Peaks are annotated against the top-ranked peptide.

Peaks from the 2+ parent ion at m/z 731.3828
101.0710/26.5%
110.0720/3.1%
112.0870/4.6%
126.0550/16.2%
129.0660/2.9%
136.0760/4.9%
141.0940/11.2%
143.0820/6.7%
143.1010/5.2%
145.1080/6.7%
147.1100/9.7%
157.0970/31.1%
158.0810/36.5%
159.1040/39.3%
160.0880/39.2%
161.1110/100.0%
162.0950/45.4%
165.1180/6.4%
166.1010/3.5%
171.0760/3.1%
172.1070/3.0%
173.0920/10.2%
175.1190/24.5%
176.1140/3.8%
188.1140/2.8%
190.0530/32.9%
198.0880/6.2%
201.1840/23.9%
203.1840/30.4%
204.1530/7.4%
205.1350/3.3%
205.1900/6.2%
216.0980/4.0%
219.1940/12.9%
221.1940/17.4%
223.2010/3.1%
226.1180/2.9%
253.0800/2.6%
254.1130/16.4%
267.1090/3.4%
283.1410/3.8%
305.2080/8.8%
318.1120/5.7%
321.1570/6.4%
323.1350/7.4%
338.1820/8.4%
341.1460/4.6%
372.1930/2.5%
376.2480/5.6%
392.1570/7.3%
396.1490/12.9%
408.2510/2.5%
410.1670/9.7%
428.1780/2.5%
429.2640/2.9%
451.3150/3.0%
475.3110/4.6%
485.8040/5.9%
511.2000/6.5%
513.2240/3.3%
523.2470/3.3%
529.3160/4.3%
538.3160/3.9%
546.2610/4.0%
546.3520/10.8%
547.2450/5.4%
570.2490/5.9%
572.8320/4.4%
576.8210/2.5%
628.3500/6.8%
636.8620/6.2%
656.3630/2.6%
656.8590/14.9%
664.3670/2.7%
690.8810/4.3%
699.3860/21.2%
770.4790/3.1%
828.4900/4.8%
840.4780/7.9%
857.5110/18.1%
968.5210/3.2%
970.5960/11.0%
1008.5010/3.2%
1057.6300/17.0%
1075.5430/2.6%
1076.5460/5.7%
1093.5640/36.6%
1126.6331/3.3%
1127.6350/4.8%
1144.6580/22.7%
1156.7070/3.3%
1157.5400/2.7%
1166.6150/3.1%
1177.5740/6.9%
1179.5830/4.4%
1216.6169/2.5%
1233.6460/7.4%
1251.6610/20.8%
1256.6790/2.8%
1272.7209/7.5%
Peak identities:
  175.1190 y1 +R
  338.1820 y2 +Y
  770.4790 y3 +K(+304.21)
  857.5110 y4 +S
  429.2640 y4²⁺
  970.5960 y5 +I
  485.8040 y5²⁺
  1057.6300 y6 +S
  529.3160 y6²⁺
  1144.6580 y7 +S
  572.8320 y7²⁺
  1272.7209 y8 +Q
  636.8620 y8²⁺
  190.0530 b1 +(+42.01)-M(+15.99)
  318.1120 b2 +Q
  321.1570 y2-NH3
  840.4780 y4-NH3
  1127.6350 y7-NH3
  628.3500 y8-NH3²⁺
  254.1130 b2-CH4SO
  341.1460 b3-CH4SO
  428.1780 b4-CH4SO
  699.3860 parent-CH4SO²⁺
  101.0710 immonium Q
  112.0870 immonium R-NH3
  136.0760 immonium Y
Peptide: (+42.01)-M(+15.99)QSSISK(+304.21)YR [0.99]
Molecular formula: C55[13C]7H104N17[15N]O20S; Monoisotopic mass: 1460.7600 Da; Bond coverage: 8 of 8; Protein: Casein kinase I (PHATRDRAFT_21821, B7G4G4); Organism: Phaeodactylum tricornutum; Neutral mass: 1460.751 Da; Stretches of unproven order: none

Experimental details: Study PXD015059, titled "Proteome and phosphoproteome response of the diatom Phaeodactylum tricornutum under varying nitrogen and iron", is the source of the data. The biological material was derived from Phaeodactylum tricornutum. The sample: material: cells. The protease used was trypsin. The instrument used was LTQ Orbitrap Velos.